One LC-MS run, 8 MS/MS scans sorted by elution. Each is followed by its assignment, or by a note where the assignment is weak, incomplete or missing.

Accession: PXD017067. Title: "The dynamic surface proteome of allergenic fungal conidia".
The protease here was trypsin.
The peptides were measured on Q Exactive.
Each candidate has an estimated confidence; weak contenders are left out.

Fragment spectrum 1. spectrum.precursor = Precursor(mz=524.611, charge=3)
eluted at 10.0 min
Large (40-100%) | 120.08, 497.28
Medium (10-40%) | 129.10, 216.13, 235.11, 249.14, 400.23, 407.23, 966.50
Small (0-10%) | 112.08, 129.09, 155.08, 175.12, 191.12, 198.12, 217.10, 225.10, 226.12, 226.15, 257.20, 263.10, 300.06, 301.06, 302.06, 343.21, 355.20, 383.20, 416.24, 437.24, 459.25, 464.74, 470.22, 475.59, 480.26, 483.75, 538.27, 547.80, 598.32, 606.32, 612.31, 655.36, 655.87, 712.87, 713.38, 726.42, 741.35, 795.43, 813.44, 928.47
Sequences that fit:
  FDSKKPKEDPGPAR (confidence 0.99)
Elemental formula: C69H110N20O22
Share of listed intensity explained: 78%
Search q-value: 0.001
Precursor neutral mass: 1570.811 Da
Peak labels: 120.08 = imm(F), 155.08 = internal-PG, 175.12 = y1, 198.12 = internal-SK-H2O, 216.13 = internal-SK, 226.12 = internal-GPA, 226.15 = internal-KP, 235.11 = a2, 249.14 = y5(2+), 257.20 = internal-KK, 263.10 = b2, 343.21 = y3, 355.20 = internal-PKE, 383.20 = y4-NH3, 400.23 = y4, 407.23 = b7-H2O(2+), 416.24 = b7(2+), 437.24 = y12(3+), 470.22 = internal-PKED, 475.59 = y13(3+), 480.26 = y5-NH3, 483.75 = y9(2+), 497.28 = y5, 538.27 = b9(2+), 547.80 = y10(2+), 606.32 = b5, 612.31 = y6, 655.36 = y12(2+), 712.87 = y13(2+), 713.38 = y13(2+) isotope, 741.35 = y7, 966.50 = y9

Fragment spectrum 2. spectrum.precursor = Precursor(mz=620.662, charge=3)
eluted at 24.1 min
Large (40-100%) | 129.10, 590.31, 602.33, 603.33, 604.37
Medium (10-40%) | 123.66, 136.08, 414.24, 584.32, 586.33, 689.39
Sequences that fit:
  KGDLPISTGTNSVDQTVK (confidence 0.60)
Precursor neutral mass: 1858.964 Da
Peak labels: 129.10 = y1-H2O, 414.24 = b4, 590.31 = y5, 689.39 = y6

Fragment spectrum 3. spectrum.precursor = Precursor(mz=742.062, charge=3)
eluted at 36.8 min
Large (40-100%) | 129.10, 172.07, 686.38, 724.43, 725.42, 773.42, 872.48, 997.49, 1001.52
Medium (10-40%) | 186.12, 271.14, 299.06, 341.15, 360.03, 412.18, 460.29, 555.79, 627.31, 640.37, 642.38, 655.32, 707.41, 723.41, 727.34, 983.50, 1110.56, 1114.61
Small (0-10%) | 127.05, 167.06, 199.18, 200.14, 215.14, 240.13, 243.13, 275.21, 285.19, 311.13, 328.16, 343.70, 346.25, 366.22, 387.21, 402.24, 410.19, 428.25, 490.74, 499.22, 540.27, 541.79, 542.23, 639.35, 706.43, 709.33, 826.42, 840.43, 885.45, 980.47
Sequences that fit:
  GNVGKPWGSNIIEVSPENAKK (confidence 0.99)
Elemental formula: C98H158N28O31
Share of listed intensity explained: 65%
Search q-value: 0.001
Precursor neutral mass: 2223.164 Da
Peak labels: 129.10 = y1-H2O, 172.07 = b2, 186.12 = internal-GK, 200.14 = internal-AK, 215.14 = internal-IE-CO, 243.13 = internal-IE, 271.14 = b3, 275.21 = y2, 311.13 = b4-NH3, 328.16 = b4, 341.15 = internal-PEN, 343.70 = y6(2+), 346.25 = y3, 387.21 = y7(2+), 412.18 = internal-PENA, 428.25 = internal-SNII, 460.29 = y4, 490.74 = b10-NH3(2+), 540.27 = internal-PENAK, 555.79 = b11(2+), 655.32 = internal-PWGSNI, 686.38 = y6, 773.42 = y7, 872.48 = y8, 983.50 = y9-H2O, 997.49 = b10, 1001.52 = y9, 1110.56 = b11, 1114.61 = y10

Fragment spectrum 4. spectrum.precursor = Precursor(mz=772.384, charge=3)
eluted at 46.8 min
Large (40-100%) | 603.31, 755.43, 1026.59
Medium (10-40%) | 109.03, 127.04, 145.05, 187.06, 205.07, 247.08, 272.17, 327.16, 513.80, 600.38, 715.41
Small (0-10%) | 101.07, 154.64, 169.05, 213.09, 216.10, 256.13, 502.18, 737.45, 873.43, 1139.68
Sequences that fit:
  QSTPDSSDETQLPTIDSIKPR (confidence 0.90)
Elemental formula: C96H159N27O39
Share of listed intensity explained: 40%
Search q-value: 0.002
Precursor neutral mass: 2314.130 Da
Peak labels: 101.07 = a1, 216.10 = b2, 272.17 = y2, 502.18 = internal-PDSSD, 513.80 = y9(2+), 600.38 = y5, 715.41 = y6, 1026.59 = y9, 1139.68 = y10

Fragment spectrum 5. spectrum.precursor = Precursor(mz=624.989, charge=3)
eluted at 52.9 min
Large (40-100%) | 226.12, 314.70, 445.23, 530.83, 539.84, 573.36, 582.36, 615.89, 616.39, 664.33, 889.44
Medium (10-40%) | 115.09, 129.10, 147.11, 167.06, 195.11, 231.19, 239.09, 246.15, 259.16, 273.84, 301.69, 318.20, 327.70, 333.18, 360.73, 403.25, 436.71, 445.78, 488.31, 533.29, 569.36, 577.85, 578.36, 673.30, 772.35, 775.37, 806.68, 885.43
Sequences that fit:
  VIKGWDEGVPQMSLGEK (confidence 0.90)
Elemental formula: C83H133N21O26S
Share of listed intensity explained: 30%
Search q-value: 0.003
Precursor neutral mass: 1871.945 Da
Peak labels: 129.10 = y1-H2O, 147.11 = y1, 333.18 = y3, 436.71 = y8-NH3(2+), 445.23 = y8(2+), 533.29 = y5, 664.33 = y6, 775.37 = y7-NH3, 885.43 = b8, 889.44 = y8

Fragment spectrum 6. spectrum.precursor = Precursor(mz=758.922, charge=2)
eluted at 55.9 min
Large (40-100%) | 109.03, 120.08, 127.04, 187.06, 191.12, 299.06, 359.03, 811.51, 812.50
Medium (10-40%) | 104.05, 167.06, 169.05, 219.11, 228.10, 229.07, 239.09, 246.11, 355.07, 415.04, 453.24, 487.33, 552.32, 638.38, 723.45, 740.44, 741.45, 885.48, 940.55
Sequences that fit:
  AFSGTLEPVQQVLK (confidence 0.90)
Elemental formula: C69H113N17O21
Share of listed intensity explained: 40%
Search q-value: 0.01
Precursor neutral mass: 1515.829 Da
Peak labels: 120.08 = imm(F), 191.12 = a2, 219.11 = b2, 228.10 = internal-SGT-H2O, 246.11 = internal-SGT, 453.24 = internal-PVQQ, 487.33 = y4, 552.32 = internal-PVQQV, 811.51 = y7, 940.55 = y8

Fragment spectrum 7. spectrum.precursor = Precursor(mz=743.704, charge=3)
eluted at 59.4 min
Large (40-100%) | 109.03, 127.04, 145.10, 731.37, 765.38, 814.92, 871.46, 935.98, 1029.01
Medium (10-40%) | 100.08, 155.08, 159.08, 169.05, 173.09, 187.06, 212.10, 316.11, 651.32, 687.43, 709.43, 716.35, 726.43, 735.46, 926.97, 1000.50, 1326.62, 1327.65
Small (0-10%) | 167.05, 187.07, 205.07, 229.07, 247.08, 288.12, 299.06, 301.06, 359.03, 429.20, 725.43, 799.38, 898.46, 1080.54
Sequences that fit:
  ATGEELVVEGLREDQRLAED (confidence 0.90)
Elemental formula: C92H153N27O37
Share of listed intensity explained: 63%
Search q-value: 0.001
Precursor neutral mass: 2228.090 Da
Peak labels: 145.10 = a2, 155.08 = b2-H2O, 159.08 = internal-TG, 173.09 = b2, 212.10 = b3-H2O, 288.12 = internal-TGE, 316.11 = y3-H2O, 429.20 = y4-H2O, 651.32 = y11(2+), 731.37 = y6, 765.38 = y13(2+), 814.92 = y14(2+), 871.46 = y15(2+), 926.97 = y16-H2O(2+), 935.98 = y16(2+), 1000.50 = y17(2+), 1029.01 = y18(2+)

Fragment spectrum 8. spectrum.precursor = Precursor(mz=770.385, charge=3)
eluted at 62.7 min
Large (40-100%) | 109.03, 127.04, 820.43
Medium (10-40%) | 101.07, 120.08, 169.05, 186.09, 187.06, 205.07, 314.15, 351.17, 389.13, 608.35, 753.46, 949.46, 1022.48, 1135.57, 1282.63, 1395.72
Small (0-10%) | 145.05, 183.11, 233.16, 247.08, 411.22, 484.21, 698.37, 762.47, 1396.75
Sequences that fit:
  ANQVTGDDILFLSDPDARFSK (confidence 0.90)
Elemental formula: C101H157N27O35
Share of listed intensity explained: 60%
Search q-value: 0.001
Precursor neutral mass: 2308.133 Da
Peak labels: 101.07 = imm(Q), 120.08 = imm(F), 186.09 = b2, 314.15 = b3, 389.13 = internal-TGDD, 608.35 = y5, 698.37 = y12(2+), 820.43 = y7, 1022.48 = y9, 1135.57 = y10, 1282.63 = y11, 1395.72 = y12